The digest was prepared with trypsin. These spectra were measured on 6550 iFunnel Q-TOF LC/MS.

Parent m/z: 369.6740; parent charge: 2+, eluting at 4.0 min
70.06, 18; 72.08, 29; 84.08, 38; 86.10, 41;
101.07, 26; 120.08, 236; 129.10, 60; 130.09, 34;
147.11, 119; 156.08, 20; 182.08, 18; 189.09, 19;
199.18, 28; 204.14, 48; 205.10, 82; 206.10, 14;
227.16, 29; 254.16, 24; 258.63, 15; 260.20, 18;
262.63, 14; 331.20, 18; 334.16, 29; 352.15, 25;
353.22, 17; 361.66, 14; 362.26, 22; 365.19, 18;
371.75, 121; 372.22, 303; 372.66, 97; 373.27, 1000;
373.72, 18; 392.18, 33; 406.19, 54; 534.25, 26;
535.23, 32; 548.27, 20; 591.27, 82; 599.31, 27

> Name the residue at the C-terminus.
Lysine (K).

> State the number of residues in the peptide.
Residues: 7.

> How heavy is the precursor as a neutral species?
It comes to 737.333 Da, via (m/z − 1.00728) × 2.

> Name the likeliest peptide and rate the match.
FGQSDGK - 99%

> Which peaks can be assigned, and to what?
84.08 imm K-NH3
101.07 imm Q
120.08 imm F
129.10 y1-H2O
130.09 y1-NH3
147.11 y1
204.14 y2
205.10 b2
258.63 y5-H2O^2+
406.19 y4
534.25 y5
535.23 b5
591.27 y6